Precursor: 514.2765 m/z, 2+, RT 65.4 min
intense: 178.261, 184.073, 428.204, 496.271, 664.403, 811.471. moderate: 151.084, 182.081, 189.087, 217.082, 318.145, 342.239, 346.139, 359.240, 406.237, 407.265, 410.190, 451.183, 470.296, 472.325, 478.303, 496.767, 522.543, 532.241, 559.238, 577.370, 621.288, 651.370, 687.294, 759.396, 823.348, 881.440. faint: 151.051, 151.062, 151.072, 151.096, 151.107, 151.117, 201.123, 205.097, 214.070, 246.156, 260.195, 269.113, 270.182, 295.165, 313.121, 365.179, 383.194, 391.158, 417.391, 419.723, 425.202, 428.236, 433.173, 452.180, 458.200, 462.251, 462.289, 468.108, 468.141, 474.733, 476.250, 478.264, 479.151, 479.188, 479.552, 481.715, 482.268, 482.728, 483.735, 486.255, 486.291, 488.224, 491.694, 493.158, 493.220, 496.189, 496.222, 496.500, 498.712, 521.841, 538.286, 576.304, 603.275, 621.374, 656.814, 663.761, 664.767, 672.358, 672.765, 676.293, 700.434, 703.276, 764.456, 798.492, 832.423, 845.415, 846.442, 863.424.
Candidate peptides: {"DTFSVAFIK": "secure"}
PTMs: none; Elemental formula: C49H74N10O14; Calculated monoisotopic mass: 1026.5386 Da; Precursor mass error: -0.1 ppm; Share of listed intensity explained: 36%; Bonds covered: 7 of 8; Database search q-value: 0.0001; From protein: Engulfment and cell motility protein 1 (ELMO1, Q92556); Organism: Homo sapiens; Precursor neutral mass: 1026.538 Da; Order not fixed by the main ion series: D1-T2
Peak labels:
189.087	a2
217.082	b2
260.195	y2
346.139	b3-H2O
406.237	y7^2
407.265	y3
433.173	b4-H2O
451.183	b4
478.303	y4
532.241	b5-H2O
577.370	y5
603.275	b6-H2O
621.288	b6
664.403	y6
811.471	y7
863.424	b8-H2O
881.440	b8

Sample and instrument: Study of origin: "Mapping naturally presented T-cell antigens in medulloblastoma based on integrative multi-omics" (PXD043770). The sample analysed here came from Homo sapiens. Sample details: material: brain tumor tissue; clinical group: medulloblastoma; extract: HLA class I immunoprecipitation (W6/32). The peptides under study were measured in the absence of a protease digestion step. Precursors were fragmented using CID; instrument: Orbitrap Fusion Lumos.